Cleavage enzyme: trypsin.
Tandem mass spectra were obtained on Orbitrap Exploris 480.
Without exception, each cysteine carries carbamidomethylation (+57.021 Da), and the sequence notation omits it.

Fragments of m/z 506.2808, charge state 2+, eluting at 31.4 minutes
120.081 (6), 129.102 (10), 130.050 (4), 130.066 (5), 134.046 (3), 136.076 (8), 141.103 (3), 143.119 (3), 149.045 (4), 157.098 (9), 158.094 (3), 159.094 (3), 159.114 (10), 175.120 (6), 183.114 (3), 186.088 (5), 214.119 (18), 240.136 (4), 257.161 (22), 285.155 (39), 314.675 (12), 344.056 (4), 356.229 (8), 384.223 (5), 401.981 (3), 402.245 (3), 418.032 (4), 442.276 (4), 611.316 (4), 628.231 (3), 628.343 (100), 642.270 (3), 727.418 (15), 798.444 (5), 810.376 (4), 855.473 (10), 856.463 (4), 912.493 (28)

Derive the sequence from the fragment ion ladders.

A neutral mass of 1010.547 Da follows from the precursor at m/z 506.2808 with charge 2+.

In the y series, reading runs from the C-terminus and begins at water plus a proton (19.018):
y1 175.120: +156.102 = R
y3 402.245: +227.125 = maybe A + R, or L/I + N, or Q + V; order not shown
y5 628.343: +226.098 = maybe E + P; order not shown
y6 727.418: +99.075 = V
y7 798.444: +71.026 = A
y8 855.473: +57.029 = G
y9 912.493: +57.020 = G
What is left from the last y ion to MH+: 99.06 = V

b-ion ladder, read starting at the N-terminus, from a single proton (1.007):
b? 157.098: +156.091 = maybe R, or G + V; order not shown
b? 214.119: +57.021 = G
b? 285.155: +71.036 = A
b? 384.223: +99.068 = V

Together the steps give VGGAV(226.098 Da)(227.125 Da)R, with each open stretch written as its mass.

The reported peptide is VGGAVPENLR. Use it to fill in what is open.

226.098: PE, 226.095 by calculation
227.125: NL, 227.127 by calculation
Total: 1010.551 Da calculated, 1010.547 Da from the precursor.

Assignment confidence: 99%
Fragment ions: [(129.102, "a2"), (157.098, "b2"), (158.094, "y1-NH3"), (175.120, "y1"), (186.088, "internal-GGA"), (214.119, "b3"), (257.161, "a4"), (285.155, "b4"), (314.675, "y5 2+"), (356.229, "a5"), (384.223, "b5"), (402.245, "y3"), (611.316, "y5-NH3"), (628.343, "y5"), (727.418, "y6"), (798.444, "y7"), (855.473, "y8"), (912.493, "y9")]